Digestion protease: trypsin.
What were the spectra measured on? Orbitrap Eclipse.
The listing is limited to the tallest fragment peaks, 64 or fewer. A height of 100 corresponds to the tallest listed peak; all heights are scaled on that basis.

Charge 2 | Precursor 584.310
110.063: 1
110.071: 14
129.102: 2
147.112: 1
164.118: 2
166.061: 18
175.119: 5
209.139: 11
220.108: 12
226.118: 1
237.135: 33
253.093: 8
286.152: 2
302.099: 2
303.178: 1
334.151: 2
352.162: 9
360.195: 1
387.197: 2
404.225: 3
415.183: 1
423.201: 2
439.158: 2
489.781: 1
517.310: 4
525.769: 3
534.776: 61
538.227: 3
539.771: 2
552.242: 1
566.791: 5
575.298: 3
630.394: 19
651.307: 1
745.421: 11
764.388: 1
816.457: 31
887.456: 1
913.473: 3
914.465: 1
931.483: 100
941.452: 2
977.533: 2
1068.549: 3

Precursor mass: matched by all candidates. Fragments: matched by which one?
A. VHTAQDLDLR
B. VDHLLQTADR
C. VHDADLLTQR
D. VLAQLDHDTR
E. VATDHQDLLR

Candidate C, VHDADLLTQR. Compare the matched b and y ions: 5 for A, 6 for B, 16 for C, 3 for D and 3 for E.

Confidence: firm
Annotated peaks:
- 175.119: y1 +R
- 303.178: y2 +Q
- 404.225: y3 +T
- 517.310: y4 +L
- 630.394: y5 +L
- 745.421: y6 +D
- 816.457: y7 +A
- 931.483: y8 +D
- 1068.549: y9 +H
- 534.776: y9^2+
- 237.135: b2 +VH
- 352.162: b3 +D
- 423.201: b4 +A
- 538.227: b5 +D
- 651.307: b6 +L
- 764.388: b7 +L
- 286.152: y2-NH3
- 387.197: y3-NH3
- 913.473: y8-H2O
- 914.465: y8-NH3
- 525.769: y9-H2O^2+
- 334.151: b3-H2O
- 209.139: a2
- 253.093: internal-HD
- 302.099: internal-DAD
- 415.183: internal-DADL
- 439.158: internal-HDAD
- 110.071: immonium H